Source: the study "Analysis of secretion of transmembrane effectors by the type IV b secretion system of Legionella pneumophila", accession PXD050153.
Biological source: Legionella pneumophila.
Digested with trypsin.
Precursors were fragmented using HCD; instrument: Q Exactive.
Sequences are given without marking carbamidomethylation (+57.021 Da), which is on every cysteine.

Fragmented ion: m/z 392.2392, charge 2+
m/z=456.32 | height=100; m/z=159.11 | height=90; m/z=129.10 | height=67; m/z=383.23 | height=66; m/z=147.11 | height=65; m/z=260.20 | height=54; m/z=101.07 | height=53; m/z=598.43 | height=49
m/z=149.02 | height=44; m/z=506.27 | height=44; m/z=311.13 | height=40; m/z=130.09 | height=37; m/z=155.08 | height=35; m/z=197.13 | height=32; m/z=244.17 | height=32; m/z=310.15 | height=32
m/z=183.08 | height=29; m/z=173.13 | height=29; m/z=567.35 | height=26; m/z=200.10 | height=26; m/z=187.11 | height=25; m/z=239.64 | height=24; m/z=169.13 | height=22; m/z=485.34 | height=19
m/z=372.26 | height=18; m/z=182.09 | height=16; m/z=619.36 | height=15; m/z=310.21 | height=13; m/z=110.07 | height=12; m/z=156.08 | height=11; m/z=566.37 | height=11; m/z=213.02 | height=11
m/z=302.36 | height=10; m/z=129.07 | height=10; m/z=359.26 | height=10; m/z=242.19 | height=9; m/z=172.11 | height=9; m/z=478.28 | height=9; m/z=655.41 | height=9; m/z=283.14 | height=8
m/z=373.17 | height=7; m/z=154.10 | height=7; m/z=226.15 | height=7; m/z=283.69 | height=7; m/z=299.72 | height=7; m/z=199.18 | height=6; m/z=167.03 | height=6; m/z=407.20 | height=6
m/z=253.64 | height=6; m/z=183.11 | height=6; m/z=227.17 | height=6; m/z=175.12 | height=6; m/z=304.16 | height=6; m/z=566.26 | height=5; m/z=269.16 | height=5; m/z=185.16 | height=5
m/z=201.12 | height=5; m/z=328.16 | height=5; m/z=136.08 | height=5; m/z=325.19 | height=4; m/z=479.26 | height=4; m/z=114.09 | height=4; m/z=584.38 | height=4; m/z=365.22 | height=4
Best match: QAQPVIK
Confidence: 99%
Chemical formula: C35H62N10O10
Precursor mass error: -1.5 ppm
Bond coverage: 6 of 6
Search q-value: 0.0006
Residues whose order the peaks leave open: none
Explained peaks:
- y1 +K, 147.11
- y2 +I, 260.20
- y3 +V, 359.26
- y4 +P, 456.32
- y5 +Q, 584.38
- y6 +A, 655.41
- b2 +QA, 200.10
- b3 +Q, 328.16
- y1-H2O, 129.10
- y1-NH3, 130.09
- y2-H2O, 242.19
- y5-NH3, 567.35
- b2-H2O, 182.09
- b2-NH3, 183.08
- b3-H2O, 310.15
- b3-NH3, 311.13
- b4-H2O, 407.20
- b5-H2O, 506.27
- b6-H2O, 619.36
- a1, 101.07
- a2, 172.11
- precursor-H2O(2+), 383.23
- internal PV-CO, 169.13
- internal PV, 197.13
- internal PVI, 310.21
- internal QPV, 325.19